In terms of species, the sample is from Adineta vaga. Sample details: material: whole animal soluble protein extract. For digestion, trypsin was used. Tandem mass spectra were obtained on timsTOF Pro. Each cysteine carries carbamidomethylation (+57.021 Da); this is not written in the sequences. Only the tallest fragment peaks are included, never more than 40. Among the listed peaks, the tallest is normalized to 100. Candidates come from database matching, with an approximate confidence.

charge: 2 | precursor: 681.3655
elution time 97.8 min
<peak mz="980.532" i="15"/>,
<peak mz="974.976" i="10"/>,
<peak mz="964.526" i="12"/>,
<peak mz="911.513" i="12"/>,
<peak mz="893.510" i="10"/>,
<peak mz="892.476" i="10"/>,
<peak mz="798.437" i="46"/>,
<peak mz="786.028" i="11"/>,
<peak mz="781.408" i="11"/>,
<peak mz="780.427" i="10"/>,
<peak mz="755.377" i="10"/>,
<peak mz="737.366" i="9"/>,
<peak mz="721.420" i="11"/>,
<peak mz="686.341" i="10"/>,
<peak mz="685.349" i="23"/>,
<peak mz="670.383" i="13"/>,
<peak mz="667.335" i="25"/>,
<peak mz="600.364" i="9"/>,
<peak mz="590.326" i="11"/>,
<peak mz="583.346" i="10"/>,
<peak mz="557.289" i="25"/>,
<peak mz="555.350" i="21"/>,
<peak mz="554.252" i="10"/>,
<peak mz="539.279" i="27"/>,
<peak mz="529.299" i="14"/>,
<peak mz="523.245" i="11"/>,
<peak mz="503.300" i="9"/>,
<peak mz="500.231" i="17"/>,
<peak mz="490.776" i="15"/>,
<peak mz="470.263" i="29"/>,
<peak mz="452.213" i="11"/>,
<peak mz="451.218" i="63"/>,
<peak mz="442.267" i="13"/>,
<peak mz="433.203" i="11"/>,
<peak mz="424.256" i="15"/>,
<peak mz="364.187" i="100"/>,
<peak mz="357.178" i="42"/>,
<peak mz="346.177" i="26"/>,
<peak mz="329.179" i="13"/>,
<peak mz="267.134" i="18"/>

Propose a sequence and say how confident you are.
NELLSQLLSPFT
Reliability: 99%

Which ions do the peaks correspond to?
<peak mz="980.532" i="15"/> b9-H2O,
<peak mz="974.976" i="10"/> none,
<peak mz="964.526" i="12"/> none,
<peak mz="911.513" i="12"/> b8,
<peak mz="893.510" i="10"/> b8-H2O,
<peak mz="892.476" i="10"/> y8,
<peak mz="798.437" i="46"/> b7,
<peak mz="786.028" i="11"/> none,
<peak mz="781.408" i="11"/> b7-NH3,
<peak mz="780.427" i="10"/> b7-H2O,
<peak mz="755.377" i="10"/> none,
<peak mz="737.366" i="9"/> none,
<peak mz="721.420" i="11"/> none,
<peak mz="686.341" i="10"/> none,
<peak mz="685.349" i="23"/> b6,
<peak mz="670.383" i="13"/> none,
<peak mz="667.335" i="25"/> b6-H2O,
<peak mz="600.364" i="9"/> none,
<peak mz="590.326" i="11"/> none,
<peak mz="583.346" i="10"/> none,
<peak mz="557.289" i="25"/> b5,
<peak mz="555.350" i="21"/> none,
<peak mz="554.252" i="10"/> none,
<peak mz="539.279" i="27"/> b5-H2O,
<peak mz="529.299" i="14"/> a5,
<peak mz="523.245" i="11"/> none,
<peak mz="503.300" i="9"/> none,
<peak mz="500.231" i="17"/> none,
<peak mz="490.776" i="15"/> none,
<peak mz="470.263" i="29"/> b4,
<peak mz="452.213" i="11"/> none,
<peak mz="451.218" i="63"/> y4,
<peak mz="442.267" i="13"/> a4,
<peak mz="433.203" i="11"/> y4-H2O,
<peak mz="424.256" i="15"/> none,
<peak mz="364.187" i="100"/> y3,
<peak mz="357.178" i="42"/> b3,
<peak mz="346.177" i="26"/> y3-H2O,
<peak mz="329.179" i="13"/> a3,
<peak mz="267.134" i="18"/> y2

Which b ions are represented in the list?
b3, b4, b5, b6, b7 and b8.

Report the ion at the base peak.
mz=364.187; ion=y3; description=the last 3 residues (PFT), charge 1+